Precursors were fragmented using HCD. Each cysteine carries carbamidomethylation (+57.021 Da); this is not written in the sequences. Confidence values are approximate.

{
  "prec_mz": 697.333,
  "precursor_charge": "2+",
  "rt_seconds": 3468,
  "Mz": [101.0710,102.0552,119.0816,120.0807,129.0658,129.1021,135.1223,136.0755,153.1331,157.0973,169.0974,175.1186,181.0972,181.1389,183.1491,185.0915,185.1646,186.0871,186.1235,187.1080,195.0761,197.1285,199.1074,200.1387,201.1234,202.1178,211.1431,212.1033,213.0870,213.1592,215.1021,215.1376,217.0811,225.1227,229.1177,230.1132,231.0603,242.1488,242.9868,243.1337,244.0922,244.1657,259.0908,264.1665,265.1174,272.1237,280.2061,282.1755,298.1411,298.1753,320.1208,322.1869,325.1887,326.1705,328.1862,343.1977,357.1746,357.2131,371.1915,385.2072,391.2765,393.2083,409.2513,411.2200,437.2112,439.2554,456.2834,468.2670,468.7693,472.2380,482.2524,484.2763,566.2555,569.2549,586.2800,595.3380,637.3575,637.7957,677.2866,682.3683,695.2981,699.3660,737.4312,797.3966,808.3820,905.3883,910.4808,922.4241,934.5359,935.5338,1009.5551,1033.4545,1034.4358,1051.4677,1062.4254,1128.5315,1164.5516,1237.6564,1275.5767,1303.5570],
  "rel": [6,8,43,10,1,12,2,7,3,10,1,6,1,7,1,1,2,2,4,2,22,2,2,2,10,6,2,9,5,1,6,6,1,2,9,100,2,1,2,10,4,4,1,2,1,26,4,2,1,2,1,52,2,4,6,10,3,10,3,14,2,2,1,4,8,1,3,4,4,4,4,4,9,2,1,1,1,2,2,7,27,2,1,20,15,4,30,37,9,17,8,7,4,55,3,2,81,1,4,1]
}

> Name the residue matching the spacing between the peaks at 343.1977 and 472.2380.
The gap is 129.0403, which matches glutamate (E), residue mass 129.0426.

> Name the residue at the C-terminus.
Residue: arginine (R).

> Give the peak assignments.
b2 = 230.1132, y9 = 1164.5516, y8 = 1051.4677, y2 = 322.1869, y7 = 922.4241, y5 = 695.2981, y6 = 808.3820, imm(F) = 120.0807, int. IE = 243.1337, b3 = 343.1977, y4 = 566.2555, b2-18 = 212.1033, imm(E) = 102.0552, y3 = 437.2112, y8-18 = 1033.4545, y1 = 175.1186, a2 = 202.1178, int. IE-28 = 215.1376, imm(Q) = 101.0710, b2-17 = 213.0870, b3-17 = 326.1705, b4 = 472.2380, y8-17 = 1034.4358, int. EN = 244.0922, y10-17 = 1275.5767, int. IEN = 357.1746, int. QIE = 371.1915, y5-18 = 677.2866, b5-17 = 569.2549, b6 = 699.3660, int. IE-18 = 225.1227, b3-18 = 325.1887, b5 = 586.2800, int. QI = 242.1488, int. EE = 259.0908

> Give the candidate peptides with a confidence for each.
TQIENIEEDFR
ID confidence: secure, 99%

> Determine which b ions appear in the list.
b2, b3, b4, b5 and b6.